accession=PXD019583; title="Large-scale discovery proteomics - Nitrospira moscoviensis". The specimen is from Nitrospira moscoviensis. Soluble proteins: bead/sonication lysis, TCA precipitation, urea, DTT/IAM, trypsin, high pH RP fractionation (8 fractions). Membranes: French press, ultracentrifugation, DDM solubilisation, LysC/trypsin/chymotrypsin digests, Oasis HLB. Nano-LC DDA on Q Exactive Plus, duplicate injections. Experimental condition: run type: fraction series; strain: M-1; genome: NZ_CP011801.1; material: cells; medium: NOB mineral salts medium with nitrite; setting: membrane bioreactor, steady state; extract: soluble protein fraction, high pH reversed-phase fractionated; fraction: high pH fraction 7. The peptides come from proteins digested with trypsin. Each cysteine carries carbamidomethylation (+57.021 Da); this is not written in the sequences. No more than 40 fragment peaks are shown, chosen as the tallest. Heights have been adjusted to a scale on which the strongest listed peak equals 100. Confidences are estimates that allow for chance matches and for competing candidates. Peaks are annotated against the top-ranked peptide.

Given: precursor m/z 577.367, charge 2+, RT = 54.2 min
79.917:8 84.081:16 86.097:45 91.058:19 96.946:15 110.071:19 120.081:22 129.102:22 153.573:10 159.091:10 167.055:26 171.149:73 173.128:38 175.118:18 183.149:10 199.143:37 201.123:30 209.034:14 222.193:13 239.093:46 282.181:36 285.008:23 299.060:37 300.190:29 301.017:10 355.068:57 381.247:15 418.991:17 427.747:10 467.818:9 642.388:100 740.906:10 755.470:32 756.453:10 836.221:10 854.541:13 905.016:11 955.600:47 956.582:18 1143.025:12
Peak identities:
- 175.118: y1 +R
- 642.388: y6
- 755.470: y7 +L
- 854.541: y8 +V
- 955.600: y9 +T
- 199.143: b2 +VV
- 300.190: b3 +T
- 282.181: b3-H2O
- 381.247: b4-H2O
- 171.149: a2
- 173.128: internal VT-CO
- 201.123: internal VT
- 86.097: imm L/I
Candidate: VVTVLPGTVIR (confidence 99%)
Modified residues: none; Molecular formula: C53H96N14O14; Calculated mass: 1152.7230 Da; Share of listed intensity explained: 51%; Backbone bonds with an ion: 5 of 10; Organism: Nitrospira moscoviensis; Stretches of unproven order: P6-I10